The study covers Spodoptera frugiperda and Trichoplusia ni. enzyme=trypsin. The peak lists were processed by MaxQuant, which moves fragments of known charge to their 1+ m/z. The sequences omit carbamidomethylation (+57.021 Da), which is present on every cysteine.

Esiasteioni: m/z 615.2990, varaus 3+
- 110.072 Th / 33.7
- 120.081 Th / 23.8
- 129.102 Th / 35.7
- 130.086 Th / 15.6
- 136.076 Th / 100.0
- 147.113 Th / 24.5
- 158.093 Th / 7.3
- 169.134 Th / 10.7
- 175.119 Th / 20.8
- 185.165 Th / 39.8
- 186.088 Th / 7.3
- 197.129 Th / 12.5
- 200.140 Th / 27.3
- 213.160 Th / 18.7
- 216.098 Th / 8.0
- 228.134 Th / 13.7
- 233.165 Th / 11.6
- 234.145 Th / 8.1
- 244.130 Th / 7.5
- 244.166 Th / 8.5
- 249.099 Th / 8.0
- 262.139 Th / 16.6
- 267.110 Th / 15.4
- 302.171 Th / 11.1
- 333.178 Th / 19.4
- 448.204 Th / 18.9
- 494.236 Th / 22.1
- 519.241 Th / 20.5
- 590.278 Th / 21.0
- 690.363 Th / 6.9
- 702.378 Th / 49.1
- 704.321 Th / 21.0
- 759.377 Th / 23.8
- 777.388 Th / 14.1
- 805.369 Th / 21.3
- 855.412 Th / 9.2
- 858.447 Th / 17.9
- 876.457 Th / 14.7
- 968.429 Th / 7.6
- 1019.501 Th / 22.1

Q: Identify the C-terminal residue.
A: Lysine, i.e. K.

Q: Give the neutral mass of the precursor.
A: 1842.875 Da [(m/z − 1.00728) × 3].

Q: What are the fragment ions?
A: 110.072 is imm. H, 129.102 is y1-H2O, 130.086 is y1-NH3, 136.076 is imm. Y, 147.113 is y1, 158.093 is internal NA-CO, 169.134 is internal PV-CO, 186.088 is internal NA, 197.129 is internal PV, 200.140 is a2, 216.098 is internal TN, 228.134 is b2, 244.130 is y2-H2O, 249.099 is internal EH-H2O, 262.139 is y2, 267.110 is internal EH, 333.178 is y3, 448.204 is y4, 494.236 is b4, 519.241 is y5, 590.278 is y6, 690.363 is b6, 704.321 is y7, 759.377 is b7-H2O, 777.388 is b7, 805.369 is y8, 858.447 is b8-H2O, 876.457 is b8, 968.429 is y9

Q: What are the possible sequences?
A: NIEHPVSVYTNAADADK - very high

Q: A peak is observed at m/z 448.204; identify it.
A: The peak at m/z 448.204 belongs to y4, i.e. the last 4 residues (DADK), charge 1+.

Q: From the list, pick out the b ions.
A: b2, b4, b6, b7 and b8.

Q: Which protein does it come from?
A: F-actin monooxygenase (LOC118265761, A0A9R0CZD5, Spodoptera frugiperda), residues 631 to 647.

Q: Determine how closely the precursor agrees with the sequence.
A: The mass error is +0.2 ppm, as the calculated m/z is 615.2989.